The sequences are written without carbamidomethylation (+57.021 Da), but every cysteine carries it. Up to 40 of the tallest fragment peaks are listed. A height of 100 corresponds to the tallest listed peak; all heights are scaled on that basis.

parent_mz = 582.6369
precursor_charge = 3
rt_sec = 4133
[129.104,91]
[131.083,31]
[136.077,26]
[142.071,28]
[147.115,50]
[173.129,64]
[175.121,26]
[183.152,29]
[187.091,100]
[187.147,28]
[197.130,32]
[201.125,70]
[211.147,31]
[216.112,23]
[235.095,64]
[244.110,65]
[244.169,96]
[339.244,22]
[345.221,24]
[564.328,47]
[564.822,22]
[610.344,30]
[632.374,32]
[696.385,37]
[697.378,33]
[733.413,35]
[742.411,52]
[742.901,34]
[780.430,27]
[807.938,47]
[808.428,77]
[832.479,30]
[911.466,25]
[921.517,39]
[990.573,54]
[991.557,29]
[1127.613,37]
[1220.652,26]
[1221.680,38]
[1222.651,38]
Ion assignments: y(1)-H2O+ = 129.104, y(1)+ = 147.115, a(2)+ = 235.095, y(2)+ = 244.169, y(3)+ = 345.221, y(10)++ = 564.328, y(13)-H2O++ = 733.413, y(13)++ = 742.411, y(14)++ = 807.938, y(9)+ = 990.573
Suggested sequence: MMDLQHGSLFLQTPK
Match confidence: good, 90%
Mods: none
Error: +14.2 ppm
Intensity explained: 33%
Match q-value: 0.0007
Source protein: L-lactate dehydrogenase B chain (LDHB, P07195)
Residues: 63-77
Precursor neutral mass: 1744.889 Da
Peptide ends: one end was not made by the enzyme
Order taken from the database: D3-Q5, G7-Q12

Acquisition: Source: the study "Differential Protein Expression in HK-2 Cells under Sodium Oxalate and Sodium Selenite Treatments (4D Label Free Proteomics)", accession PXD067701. Organism(s): Homo sapiens. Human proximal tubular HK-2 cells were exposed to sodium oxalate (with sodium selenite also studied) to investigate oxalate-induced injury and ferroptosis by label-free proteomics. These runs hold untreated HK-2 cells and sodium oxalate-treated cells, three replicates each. Recorded for this sample: strain: HK-2; material: cells. Digestion protease: trypsin. The measurements used Q Exactive as the mass spectrometer and HCD for fragmentation.